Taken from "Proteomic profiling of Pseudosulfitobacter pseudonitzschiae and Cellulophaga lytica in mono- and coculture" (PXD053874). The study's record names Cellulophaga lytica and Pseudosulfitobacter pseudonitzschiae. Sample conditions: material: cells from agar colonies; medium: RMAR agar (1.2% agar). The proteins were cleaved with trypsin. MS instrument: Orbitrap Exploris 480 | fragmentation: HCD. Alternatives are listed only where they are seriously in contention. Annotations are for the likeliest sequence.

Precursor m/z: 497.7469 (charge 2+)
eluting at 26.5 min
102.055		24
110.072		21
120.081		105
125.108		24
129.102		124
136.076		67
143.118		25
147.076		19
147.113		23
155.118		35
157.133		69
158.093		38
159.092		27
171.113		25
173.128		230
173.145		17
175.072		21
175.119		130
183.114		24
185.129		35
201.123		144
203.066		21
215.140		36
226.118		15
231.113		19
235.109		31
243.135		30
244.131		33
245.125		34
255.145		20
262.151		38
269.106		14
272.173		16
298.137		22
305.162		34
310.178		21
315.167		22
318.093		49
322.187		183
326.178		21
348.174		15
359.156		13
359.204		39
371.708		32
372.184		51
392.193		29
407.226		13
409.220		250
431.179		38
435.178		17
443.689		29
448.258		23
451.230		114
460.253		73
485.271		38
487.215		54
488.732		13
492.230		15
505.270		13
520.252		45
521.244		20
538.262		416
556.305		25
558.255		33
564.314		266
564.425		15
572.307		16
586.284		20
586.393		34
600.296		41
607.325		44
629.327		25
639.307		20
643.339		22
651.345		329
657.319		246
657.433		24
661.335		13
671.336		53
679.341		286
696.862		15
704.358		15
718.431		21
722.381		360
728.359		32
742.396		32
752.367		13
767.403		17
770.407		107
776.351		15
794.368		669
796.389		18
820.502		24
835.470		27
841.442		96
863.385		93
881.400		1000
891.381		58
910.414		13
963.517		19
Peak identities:
102.055,immonium E
120.081,immonium F
158.093,y1-NH3
173.128,a2
175.072,int(SD-CO)
175.119,y1
183.114,b2-H2O
201.123,b2
203.066,int(SD)
215.140,int(LE-CO)
243.135,int(LE)
298.137,b3-H2O
305.162,y2-NH3
318.093,int(SDD)
322.187,y2
431.179,b4
451.230,y3
564.314,y4
661.335,y5-H2O
679.341,y5
776.351,y6-H2O
794.368,y6
863.385,y7-H2O
881.400,y7
Call: LSDDLEFR 99%
Mods: none
Calculated monoisotopic mass: 993.4767 Da
Intensity explained: 48%
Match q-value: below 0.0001
Source protein: Aspartate kinase (Celly_1737, F0RBD9)
Location: 60-67
Protein's organism: Cellulophaga lytica
Precursor neutral mass: 993.479 Da
Order not fixed by the main ion series: none